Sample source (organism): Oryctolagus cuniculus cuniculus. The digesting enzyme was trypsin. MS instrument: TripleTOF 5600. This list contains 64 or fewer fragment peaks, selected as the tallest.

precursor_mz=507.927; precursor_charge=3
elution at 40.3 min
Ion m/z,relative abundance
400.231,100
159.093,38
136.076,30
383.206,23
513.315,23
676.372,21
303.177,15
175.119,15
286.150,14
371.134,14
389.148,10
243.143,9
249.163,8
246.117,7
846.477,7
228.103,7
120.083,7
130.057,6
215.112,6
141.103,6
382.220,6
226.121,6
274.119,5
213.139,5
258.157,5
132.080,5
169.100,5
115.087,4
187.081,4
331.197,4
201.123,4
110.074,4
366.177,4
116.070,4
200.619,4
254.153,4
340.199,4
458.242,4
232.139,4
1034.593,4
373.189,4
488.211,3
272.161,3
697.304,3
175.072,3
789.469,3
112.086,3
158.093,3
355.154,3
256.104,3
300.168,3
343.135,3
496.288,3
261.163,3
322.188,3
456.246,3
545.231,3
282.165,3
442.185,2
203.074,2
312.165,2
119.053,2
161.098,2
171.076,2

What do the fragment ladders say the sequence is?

Precursor record: m/z 507.927 | charge 3+ | neutral mass 1520.759 Da.

y series read C-terminus first; origin at water plus a proton (19.018):
y1 175.119: +156.101 = R
y2 232.139: +57.020 = G
y3 303.177: +71.038 = A
y4 400.231: +97.054 = P
y5 513.315: +113.084 = L/I
y6 676.372: +163.057 = Y
y7 789.469: +113.097 = L/I
y8 846.477: +57.008 = G
Between the last y ion and the whole peptide (MH+): 675.29 = an open gap

For the b series, read from the N-terminus and start from a proton (1.007):
b? 389.148: +388.141 = an open gap
b? 488.211: +99.063 = V

Between the cleavages of b 488.211 and y 846.477, by the precursor mass: 188.09 = a mass that would fit S + T

Putting the steps together: [388.141]V[188.09]GLYLPAGR. This is not a full sequence. Read L as L or I.

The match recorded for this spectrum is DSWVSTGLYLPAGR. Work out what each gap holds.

- DSW: calculated 388.138, observed 388.141
- ST: calculated 188.080, observed 188.09
The peptide's calculated mass is 1520.762 Da.

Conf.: 99%
Peak labels: y4 = 400.231, imm. W = 159.093, imm. Y = 136.076, y4-NH3 = 383.206, y5 = 513.315, y6 = 676.372, y3 = 303.177, y1 = 175.119, y3-NH3 = 286.150, b3-H2O = 371.134, b3 = 389.148, y8 = 846.477, y2-NH3 = 215.112, y4-H2O = 382.220, SW internal = 274.119, y4^2 = 200.619, y2 = 232.139, SWV internal = 373.189, b4 = 488.211, TGL internal = 272.161, a2 = 175.072, y7 = 789.469, imm. R-NH3 = 112.086, y1-NH3 = 158.093, y5-NH3 = 496.288